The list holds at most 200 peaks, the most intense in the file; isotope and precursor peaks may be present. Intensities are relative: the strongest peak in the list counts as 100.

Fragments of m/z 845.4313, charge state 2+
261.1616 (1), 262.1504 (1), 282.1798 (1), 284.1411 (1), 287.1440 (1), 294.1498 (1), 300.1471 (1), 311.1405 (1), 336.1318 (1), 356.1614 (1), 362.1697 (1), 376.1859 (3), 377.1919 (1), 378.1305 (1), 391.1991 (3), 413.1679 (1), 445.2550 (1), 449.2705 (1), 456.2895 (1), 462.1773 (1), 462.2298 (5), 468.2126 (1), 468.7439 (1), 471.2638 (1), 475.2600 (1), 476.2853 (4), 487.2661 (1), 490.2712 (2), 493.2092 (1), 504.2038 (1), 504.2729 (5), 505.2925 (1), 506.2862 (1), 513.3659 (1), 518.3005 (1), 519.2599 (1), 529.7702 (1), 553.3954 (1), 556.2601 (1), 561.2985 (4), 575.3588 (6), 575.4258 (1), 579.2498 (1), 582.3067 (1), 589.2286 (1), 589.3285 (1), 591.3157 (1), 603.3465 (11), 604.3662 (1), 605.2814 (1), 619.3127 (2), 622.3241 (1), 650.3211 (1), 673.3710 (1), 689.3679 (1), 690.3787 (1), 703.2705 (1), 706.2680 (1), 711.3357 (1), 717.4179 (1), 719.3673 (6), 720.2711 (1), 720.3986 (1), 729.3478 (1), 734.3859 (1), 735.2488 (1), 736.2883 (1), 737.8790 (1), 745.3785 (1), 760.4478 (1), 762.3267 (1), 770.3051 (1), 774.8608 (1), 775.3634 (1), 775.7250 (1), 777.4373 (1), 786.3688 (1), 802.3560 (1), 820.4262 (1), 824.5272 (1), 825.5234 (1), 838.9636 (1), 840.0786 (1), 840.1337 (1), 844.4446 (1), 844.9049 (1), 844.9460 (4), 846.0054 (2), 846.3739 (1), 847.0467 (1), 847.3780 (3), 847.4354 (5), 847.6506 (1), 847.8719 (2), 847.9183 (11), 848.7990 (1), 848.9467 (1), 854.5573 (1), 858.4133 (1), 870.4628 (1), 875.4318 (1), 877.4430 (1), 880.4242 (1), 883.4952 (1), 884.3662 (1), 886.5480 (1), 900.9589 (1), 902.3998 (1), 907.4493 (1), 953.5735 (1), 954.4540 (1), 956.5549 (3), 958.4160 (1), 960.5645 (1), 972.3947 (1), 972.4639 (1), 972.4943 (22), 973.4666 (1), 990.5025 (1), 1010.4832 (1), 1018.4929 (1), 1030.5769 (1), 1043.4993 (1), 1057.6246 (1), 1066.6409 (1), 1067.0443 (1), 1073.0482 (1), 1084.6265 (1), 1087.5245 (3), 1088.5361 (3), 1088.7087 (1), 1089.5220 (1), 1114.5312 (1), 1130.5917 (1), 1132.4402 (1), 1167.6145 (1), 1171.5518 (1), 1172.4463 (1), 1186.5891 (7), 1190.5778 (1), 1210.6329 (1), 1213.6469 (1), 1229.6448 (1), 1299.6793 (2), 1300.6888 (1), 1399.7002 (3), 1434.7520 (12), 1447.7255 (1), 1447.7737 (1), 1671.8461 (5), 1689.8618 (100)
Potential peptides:
* KDFLVDPWQVAESR (secure)
Mods: none | Chemical formula: C77H116N20O23 | Calculated monoisotopic mass: 1688.8522 Da | Bond coverage: 10 of 13 | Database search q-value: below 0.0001 | From protein: Indole-3-glycerol phosphate synthase (trpC, B8GWP9) | Location: 121-134 | Order not fixed by the main ion series: K1-F3, S13-R14
Ion assignments: y2 = 262.1504, y4 = 462.2298, y5 = 561.2985, y6 = 689.3679, y7 = 875.4318, y8 = 972.4943, y9 = 1087.5245, y10 = 1186.5891, b3 = 391.1991, b4 = 504.2729, b5 = 603.3465, b11 = 1299.6793, y7-NH3 = 858.4133, b10-H2O = 1210.6329, a4 = 476.2853, a5 = 575.3588, prec = 1689.8618, internal DFL = 376.1859, internal PWQVA = 582.3067, internal DFL iso1 = 377.1919, y9 iso1 = 1088.5361, b11 iso1 = 1300.6888

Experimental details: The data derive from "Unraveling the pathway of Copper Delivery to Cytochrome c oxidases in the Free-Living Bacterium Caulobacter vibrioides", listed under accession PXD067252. Biological source: Caulobacter vibrioides NA1000. Experimental condition: strain: NA1000; material: whole cells. Cleavage enzyme: trypsin. Spectrometer: timsTOF Pro.